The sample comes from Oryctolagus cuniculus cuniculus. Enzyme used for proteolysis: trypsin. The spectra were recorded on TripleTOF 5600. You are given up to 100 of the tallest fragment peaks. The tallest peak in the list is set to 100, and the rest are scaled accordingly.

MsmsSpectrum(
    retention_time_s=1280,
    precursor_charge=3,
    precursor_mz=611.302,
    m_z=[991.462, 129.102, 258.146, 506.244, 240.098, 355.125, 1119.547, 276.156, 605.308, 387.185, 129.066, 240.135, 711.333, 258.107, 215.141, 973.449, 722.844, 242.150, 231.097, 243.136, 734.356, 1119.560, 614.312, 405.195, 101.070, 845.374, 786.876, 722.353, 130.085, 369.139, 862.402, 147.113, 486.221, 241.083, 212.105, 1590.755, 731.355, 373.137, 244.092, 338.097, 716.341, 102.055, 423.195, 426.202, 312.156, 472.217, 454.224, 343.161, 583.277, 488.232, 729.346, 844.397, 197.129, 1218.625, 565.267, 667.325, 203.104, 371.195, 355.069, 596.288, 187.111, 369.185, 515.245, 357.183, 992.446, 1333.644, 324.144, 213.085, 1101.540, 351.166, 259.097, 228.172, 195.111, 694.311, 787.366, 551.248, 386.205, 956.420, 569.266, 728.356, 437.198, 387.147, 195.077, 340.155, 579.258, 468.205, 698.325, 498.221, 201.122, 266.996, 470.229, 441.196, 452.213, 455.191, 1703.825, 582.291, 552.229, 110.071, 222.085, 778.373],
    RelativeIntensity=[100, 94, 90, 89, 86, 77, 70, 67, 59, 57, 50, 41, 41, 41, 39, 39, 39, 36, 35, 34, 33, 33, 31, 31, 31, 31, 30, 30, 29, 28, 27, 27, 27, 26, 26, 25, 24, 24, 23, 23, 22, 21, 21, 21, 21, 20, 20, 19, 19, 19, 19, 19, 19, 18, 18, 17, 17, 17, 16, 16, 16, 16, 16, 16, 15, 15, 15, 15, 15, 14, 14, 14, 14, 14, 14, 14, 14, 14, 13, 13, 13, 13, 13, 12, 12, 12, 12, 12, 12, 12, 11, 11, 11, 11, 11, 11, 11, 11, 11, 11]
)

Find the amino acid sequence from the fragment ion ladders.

With m/z 611.302 and charge 3+, the precursor has a neutral mass of 1830.884 Da.

y ladder, read from the C-terminal end, beginning with water plus a proton (19.018):
y1 147.113: +128.095 = K
y2 276.156: +129.043 = E
y3 405.195: +129.039 = E
y4 506.244: +101.049 = T
y5 605.308: +99.064 = V
y6 734.356: +129.048 = E
y7 862.402: +128.046 = Q
y8 991.462: +129.060 = E
y9 1119.547: +128.085 = K
y10 1218.625: +99.078 = V
y11 1333.644: +115.019 = D
y13 1590.755: +257.111 = a gap, perhaps A + W, or E + Q
y14 1703.825: +113.070 = L/I
From: last y ion; to: whole peptide (MH+); difference: 128.07 = a gap, perhaps Q, or A + G

Beginning at a proton (1.007), read the b ions from the N-terminus:
b(n) 129.066: +128.059 = a gap, perhaps Q, or A + G
b(n) 242.150: +113.084 = L/I
b(n) 371.195: +129.045 = E

From b 371.195, y 1333.644 and the neutral mass: 128.06 = Q

These steps get as far as {128.059}LEQDVKEQEVTEEK, leaving the gaps open. L = Leu or Ile.

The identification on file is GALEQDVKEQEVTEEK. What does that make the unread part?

Gap 128.059 -> GA (128.059)
Whole peptide: calculated 1830.885 Da, measured 1830.884.

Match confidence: 0.99
Explained peaks: 101.070 a2 | 102.055 immonium E | 129.066 b2 | 129.102 y1-H2O | 130.085 y1-NH3 | 147.113 y1 | 201.122 internal-VT | 203.104 y3²⁺ | 213.085 internal-TE-H2O | 228.172 internal-VK | 231.097 internal-TE | 240.098 internal-EQ-H2O | 242.150 b3 | 244.092 internal-QD | 258.107 internal-EQ | 258.146 y2-H2O | 276.156 y2 | 343.161 internal-QDV | 355.125 internal-EQD-H2O | 369.139 internal-EQE-H2O | 371.195 b4 | 373.137 internal-EQD | 386.205 internal-KEQ | 387.147 internal-EQE | 387.185 y3-H2O | 405.195 y3 | 423.195 y7-NH3²⁺ | 486.221 internal-LEQD | 488.232 y4-H2O | 506.244 y4 | 515.245 internal-KEQE | 605.308 y5 | 667.325 y11²⁺ | 716.341 y6-H2O | 722.353 y12-H2O²⁺ | 722.844 y12-NH3²⁺ | 731.355 y12²⁺ | 734.356 y6 | 786.876 y13-H2O²⁺ | 787.366 y13-NH3²⁺ | 844.397 y7-H2O | 845.374 y7-NH3 | 862.402 y7 | 973.449 y8-H2O | 991.462 y8 | 1101.540 y9-H2O | 1119.547 y9 | 1218.625 y10 | 1333.644 y11 | 1590.755 y13 | 1703.825 y14